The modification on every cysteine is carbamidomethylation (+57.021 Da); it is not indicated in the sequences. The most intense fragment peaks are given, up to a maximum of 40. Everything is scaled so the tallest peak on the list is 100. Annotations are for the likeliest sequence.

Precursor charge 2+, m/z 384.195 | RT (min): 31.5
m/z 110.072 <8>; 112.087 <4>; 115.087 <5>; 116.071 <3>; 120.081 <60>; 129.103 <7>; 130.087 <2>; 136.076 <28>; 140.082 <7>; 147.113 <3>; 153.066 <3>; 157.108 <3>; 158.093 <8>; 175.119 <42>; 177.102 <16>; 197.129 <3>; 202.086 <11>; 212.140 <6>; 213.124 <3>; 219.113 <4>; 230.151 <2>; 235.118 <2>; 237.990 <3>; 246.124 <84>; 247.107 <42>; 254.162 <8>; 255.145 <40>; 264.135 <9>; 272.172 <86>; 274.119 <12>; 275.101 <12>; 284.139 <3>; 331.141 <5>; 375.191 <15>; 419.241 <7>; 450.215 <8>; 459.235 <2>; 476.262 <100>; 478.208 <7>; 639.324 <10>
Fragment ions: y4 = 476.262, y2 = 272.172, immonium F = 120.081, y1 = 175.119, y2-NH3 = 255.145, immonium Y = 136.076, p-H2O²⁺ = 375.191, b2-H2O = 274.119, b2-NH3 = 275.101, y5 = 639.324, a2 = 264.135, y1-NH3 = 158.093, y2-H2O = 254.162, b4-H2O = 478.208, y3 = 419.241, b3-H2O = 331.141, immonium R-NH3 = 112.087, y1-H2O = 157.108, y4-NH3 = 459.235
Match: QYGFPR
Match confidence: 0.99
Calculated mass: 766.3762 Da; Explained intensity: 67%; Backbone bonds with an ion: 5 of 5; Source protein: Calcium/calmodulin-dependent protein kinase kinase 1 (CAMKK1, Q8N5S9); Position in protein: 167-172; Protein's organism: Homo sapiens

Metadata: The sample was taken from Homo sapiens. The sample was digested using trypsin. Peptide fragmentation: HCD.